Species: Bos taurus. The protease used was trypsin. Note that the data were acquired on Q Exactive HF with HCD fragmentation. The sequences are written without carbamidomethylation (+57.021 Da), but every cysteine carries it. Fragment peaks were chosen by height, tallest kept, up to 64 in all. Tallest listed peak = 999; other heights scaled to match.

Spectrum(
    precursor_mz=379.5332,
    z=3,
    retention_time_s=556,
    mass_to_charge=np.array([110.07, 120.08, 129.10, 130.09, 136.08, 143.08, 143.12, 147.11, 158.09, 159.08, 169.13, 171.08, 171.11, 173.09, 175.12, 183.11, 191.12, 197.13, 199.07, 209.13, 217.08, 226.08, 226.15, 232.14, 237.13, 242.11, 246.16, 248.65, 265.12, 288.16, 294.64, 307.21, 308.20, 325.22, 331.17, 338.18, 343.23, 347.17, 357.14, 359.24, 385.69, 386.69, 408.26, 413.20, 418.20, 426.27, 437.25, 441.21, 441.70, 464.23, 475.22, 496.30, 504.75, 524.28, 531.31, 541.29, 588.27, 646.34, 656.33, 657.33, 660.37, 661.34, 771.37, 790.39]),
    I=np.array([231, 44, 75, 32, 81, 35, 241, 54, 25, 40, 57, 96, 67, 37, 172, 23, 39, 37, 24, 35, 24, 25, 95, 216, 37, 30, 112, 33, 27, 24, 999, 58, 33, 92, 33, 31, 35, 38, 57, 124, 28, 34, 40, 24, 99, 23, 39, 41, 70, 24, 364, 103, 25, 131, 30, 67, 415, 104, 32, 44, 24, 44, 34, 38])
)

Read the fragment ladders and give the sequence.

Neutral precursor mass: 1135.578 Da, from m/z 379.5332 at charge 3+.

y series from the C-terminal end, starting value H2O + H+ (19.018):
y1 175.12: +156.10 = R
y2 338.18: +163.06 = Y
y3 437.25: +99.07 = V
y4 524.28: +87.03 = S
y5 661.34: +137.06 = H
y6 790.39: +129.05 = E
How far from the last y ion to MH+? 346.20 = an unread stretch

Result: {346.20}EHSVYR, incomplete where a mass is shown.

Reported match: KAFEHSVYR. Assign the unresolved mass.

346.20 Da is KAF, whose residues add up to 346.200.
The peptide's calculated mass is 1135.577 Da.

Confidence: 99%
Ions assigned:
- 175.12: y1
- 338.18: y2
- 437.25: y3
- 524.28: y4
- 661.34: y5
- 331.17: y5²⁺
- 790.39: y6
- 504.75: y8²⁺
- 158.09: y1-NH3
- 386.69: y6-H2O²⁺
- 183.11: b2-NH3
- 110.07: imm H
- 120.08: imm F
- 136.08: imm Y